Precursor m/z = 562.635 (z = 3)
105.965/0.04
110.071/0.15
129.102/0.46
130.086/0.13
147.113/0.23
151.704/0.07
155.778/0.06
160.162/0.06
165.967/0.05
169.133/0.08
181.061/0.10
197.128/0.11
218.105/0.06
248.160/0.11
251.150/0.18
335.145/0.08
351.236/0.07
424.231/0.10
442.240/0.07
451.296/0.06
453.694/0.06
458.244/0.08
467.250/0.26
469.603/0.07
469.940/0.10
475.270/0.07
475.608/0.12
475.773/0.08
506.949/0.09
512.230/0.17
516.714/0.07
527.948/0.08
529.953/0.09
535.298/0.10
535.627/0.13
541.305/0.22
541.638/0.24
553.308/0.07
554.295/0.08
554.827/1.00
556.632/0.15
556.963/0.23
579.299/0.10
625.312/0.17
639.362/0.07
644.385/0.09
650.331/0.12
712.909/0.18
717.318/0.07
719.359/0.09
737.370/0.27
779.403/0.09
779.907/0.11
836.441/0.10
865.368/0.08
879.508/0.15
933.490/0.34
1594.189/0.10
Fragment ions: {"H immonium": 110.071, "y1-18": 129.102, "y1-17": 130.086, "y1": 147.113, "PV-28 internal": 169.133, "PV internal": 197.128, "HL internal": 251.150, "b3-64": 335.145, "y4-18": 424.231, "y4": 442.240, "y9-18^2": 458.244, "y9^2": 467.250, "b8^2": 475.270, "y13^3": 475.608, "b4": 512.230, "prec-64^3": 541.305, "prec-64^3 13C": 541.638, "b10^2": 554.295, "prec-18^3": 556.632, "prec-17^3": 556.963, "y5": 579.299, "b5": 625.312, "y12^2": 644.385, "y6": 650.331, "y13^2": 712.909, "y7-18": 719.359, "y7": 737.370, "y8": 836.441, "y9": 933.490}
Peptide: NM(+15.99)HLLKPVSAHASHK
Match confidence: 0.99
Theoretical neutral mass: 1684.8831 Da | Matched intensity: 59% | Bond coverage: 11 of 14 | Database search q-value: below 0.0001 | Stretches of unproven order: N1-M2, A12-H14

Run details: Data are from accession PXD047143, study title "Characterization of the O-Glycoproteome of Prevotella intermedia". Sample: Prevotella intermedia ATCC 25611 = DSM 20706. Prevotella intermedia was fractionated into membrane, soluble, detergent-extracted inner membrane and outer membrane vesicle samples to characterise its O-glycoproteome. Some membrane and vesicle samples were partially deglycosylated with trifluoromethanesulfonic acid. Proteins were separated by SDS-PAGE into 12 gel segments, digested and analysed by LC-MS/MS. Conditions of this sample: strain: ATCC 25611. The proteins were cleaved with trypsin. Data were collected on Orbitrap Fusion Lumos.